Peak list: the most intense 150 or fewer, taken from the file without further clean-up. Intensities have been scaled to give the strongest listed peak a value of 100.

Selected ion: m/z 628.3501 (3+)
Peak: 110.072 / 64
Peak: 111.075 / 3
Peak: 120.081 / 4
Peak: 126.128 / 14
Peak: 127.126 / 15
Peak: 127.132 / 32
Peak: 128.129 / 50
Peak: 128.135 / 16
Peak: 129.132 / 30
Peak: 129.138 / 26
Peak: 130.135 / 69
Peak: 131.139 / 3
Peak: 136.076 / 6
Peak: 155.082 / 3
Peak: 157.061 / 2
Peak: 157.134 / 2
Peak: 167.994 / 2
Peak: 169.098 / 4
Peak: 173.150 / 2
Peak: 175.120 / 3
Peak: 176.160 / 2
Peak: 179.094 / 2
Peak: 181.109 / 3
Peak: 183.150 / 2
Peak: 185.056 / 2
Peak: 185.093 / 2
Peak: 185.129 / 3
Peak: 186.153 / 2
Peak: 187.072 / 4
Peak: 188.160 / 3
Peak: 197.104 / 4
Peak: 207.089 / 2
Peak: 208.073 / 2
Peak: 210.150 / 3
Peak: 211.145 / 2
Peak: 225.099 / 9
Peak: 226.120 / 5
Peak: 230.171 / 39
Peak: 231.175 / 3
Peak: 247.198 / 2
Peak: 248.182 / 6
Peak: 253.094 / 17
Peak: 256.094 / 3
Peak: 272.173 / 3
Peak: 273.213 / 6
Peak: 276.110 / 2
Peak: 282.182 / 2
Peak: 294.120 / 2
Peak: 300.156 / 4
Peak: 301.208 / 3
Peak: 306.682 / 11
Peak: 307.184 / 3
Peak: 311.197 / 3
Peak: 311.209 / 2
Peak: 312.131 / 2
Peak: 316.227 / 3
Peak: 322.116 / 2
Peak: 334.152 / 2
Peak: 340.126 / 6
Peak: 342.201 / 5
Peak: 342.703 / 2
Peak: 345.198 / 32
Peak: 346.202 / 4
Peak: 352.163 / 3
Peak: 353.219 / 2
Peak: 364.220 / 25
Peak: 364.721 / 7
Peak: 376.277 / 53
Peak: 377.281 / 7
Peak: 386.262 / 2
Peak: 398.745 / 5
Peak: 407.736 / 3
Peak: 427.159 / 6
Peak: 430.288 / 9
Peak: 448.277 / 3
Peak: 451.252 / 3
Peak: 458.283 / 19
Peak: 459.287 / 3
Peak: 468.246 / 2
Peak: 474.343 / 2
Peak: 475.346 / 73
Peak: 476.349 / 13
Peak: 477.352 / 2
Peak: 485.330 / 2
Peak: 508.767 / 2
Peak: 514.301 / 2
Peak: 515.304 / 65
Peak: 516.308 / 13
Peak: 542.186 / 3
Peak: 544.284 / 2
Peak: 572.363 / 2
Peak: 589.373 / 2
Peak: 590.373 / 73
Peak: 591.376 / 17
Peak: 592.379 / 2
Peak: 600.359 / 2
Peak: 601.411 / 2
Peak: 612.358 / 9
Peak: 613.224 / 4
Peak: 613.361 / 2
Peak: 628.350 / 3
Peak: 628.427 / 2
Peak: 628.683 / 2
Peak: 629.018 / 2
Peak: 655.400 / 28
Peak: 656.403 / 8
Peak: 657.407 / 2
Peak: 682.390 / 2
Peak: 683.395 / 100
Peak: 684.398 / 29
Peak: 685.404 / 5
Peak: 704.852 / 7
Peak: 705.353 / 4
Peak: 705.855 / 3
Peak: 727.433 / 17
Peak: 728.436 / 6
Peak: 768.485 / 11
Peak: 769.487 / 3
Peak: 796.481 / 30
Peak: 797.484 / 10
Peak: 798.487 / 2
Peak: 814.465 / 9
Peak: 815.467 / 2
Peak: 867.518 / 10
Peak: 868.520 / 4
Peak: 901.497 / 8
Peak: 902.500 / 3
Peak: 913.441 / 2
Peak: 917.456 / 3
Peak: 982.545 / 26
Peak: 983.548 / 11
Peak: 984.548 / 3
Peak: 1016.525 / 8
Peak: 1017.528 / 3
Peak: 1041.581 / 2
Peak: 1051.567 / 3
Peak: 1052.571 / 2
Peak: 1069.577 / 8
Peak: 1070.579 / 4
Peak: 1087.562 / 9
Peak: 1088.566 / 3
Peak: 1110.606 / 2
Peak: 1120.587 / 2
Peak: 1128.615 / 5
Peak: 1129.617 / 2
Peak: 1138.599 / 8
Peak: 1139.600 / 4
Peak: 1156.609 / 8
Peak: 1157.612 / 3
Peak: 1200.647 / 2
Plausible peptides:
#1 (tmt)-DLGPALAN(deam)SSHDVK(tmt) | 0.99
Monoisotopic mass: 1882.0202 Da
Precursor error: +4.4 ppm
Intensity explained: 90%
Cleavages seen: 13 of 13
Protein match: Lysosomal acid glucosylceramidase (Gba1, P17439)
Residues: 282-295
Taxon: Mus musculus
Measured neutral mass: 1882.028 Da
Order not fixed by the main ion series: none
Annotated peaks: y1 376.277, y2 475.346, y3 590.373, y4 727.433, y4++ 364.220, y5 814.465, y5++ 407.736, y6 901.497, y6++ 451.252, y7 1016.525, y7++ 508.767, y8 1087.562, y8++ 544.284, y9 1200.647, b1 345.198, b2 458.283, b3 515.304, b4 612.358, b5 683.395, b6 796.481, b7 867.518, b8 982.545, b9 1069.577, b10 1156.609, b12++ 704.852, y3-H2O 572.363, b9-H2O 1051.567, b10-H2O 1138.599, a2 430.288, a5 655.400, a6 768.485, a9 1041.581, a10 1128.615, prec+++ 628.350, internal-GP 155.082, internal-AL-CO 157.134, internal-PA 169.098, internal-AL 185.129, internal-AN(deam) 187.072, internal-SH-CO 197.104, internal-SH-H2O 207.089, internal-SH 225.099, internal-GPA 226.120, internal-HD 253.094, internal-PAL 282.182, internal-SSH-H2O 294.120, internal-LAN(deam) 300.156, internal-SSH 312.131, internal-SHD-H2O 322.116, internal-SHD 340.126, internal-HDV 352.163, internal-PALA 353.219, internal-N(deam)SSH 427.159, internal-PALAN(deam) 468.246, Imm-H 110.072, whole tag 230.171, reporter 126.128, reporter 127.126, reporter 127.132, reporter 128.129, reporter 128.135, reporter 129.132, reporter 129.138, reporter 130.135, reporter 131.139, Imm-H 13C 111.075, whole tag 13C 231.175, b1 13C 346.202, y4++ 13C 364.721, y1 13C 377.281, b2 13C 459.287, y2 13C 476.349, y2 13C2 477.352, b3 13C 516.308, y3 13C 591.376, y3 13C2 592.379, b4 13C 613.361, prec+++ 13C 628.683, prec+++ 13C2 629.018, a5 13C 656.403, a5 13C2 657.407, b5 13C 684.398, b5 13C2 685.404, b12++ 13C 705.353, b12++ 13C2 705.855, y4 13C 728.436, a6 13C 769.487, b6 13C 797.484, b6 13C2 798.487, y5 13C 815.467, b7 13C 868.520, y6 13C 902.500, b8 13C 983.548, b8 13C2 984.548, y7 13C 1017.528, b9-H2O 13C 1052.571, b9 13C 1070.579, y8 13C 1088.566, a10 13C 1129.617, b10-H2O 13C 1139.600, b10 13C 1157.612

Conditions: The sample originates from Mus musculus. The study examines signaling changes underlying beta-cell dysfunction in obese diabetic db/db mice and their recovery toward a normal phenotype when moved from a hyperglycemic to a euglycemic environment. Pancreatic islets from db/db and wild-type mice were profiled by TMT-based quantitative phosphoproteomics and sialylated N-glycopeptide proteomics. Conditions of this sample: strain: C57BL/6J; material: pancreatic islets.